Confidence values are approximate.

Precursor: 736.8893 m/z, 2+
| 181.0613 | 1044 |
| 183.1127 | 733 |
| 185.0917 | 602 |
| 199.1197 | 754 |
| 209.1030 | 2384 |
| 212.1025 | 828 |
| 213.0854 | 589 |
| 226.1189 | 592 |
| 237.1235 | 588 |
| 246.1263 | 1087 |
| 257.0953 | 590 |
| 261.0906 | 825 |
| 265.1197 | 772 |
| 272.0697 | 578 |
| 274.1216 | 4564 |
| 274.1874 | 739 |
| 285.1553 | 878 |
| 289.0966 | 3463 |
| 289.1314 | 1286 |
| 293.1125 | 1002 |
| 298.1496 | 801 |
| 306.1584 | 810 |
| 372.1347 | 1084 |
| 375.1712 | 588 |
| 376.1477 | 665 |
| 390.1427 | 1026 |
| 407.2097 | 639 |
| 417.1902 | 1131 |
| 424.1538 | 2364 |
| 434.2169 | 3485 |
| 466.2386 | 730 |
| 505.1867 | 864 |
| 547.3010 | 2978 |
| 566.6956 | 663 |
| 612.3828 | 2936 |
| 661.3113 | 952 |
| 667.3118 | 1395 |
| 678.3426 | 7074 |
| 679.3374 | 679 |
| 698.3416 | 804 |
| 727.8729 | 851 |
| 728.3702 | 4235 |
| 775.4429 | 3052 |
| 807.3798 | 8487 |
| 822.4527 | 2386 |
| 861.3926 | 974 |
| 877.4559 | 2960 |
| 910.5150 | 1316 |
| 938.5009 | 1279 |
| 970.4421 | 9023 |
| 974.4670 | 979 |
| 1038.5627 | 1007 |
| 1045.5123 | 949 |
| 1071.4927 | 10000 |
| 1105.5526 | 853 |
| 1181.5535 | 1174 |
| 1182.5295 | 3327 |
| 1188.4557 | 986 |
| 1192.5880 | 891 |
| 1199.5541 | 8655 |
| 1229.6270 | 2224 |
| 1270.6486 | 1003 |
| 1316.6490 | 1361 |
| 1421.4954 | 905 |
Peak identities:
- 306.1584: y2 +MR
- 407.2097: y3 +T
- 698.3416: y5 +YQ
- 861.3926: y6 +Y
- 974.4670: y7 +L
- 1045.5123: y8 +A
- 1229.6270: y10 +AL
- 1316.6490: y11 +S
- 612.3828: b6
- 775.4429: b7 +Y
- 938.5009: b8 +Y
- 289.1314: y2-NH3
- 298.1496: b3-NH3
- 910.5150: a8
- 727.8729: precursor-H2O++
- 728.3702: precursor-NH3++
Peptide: RSALALYYQTMR (confidence 0.99)
Mass error: +2.4 ppm
Matched intensity: 20%
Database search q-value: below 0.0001
From protein: Nucleolar complex protein 2 (LMXM_18_1610, E9ARU5)
Precursor neutral mass: 1471.764 Da
Order not shown by the fragments: A3-L4, M11-R12

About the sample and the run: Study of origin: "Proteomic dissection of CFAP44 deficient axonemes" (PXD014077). This one is from Leishmania mexicana MHOM/GT/2001/U1103. Promastigotes extracted with 1% octylglucoside, then 1M NaCl; flagellar skeletons purified by sucrose gradient centrifugation; FASP tryptic digestion; LC-MS/MS on Q Exactive; label-free quantitation (SINQ). The protease used was trypsin. The peptide ions were fragmented by HCD; the mass spectrometer was Q Exactive.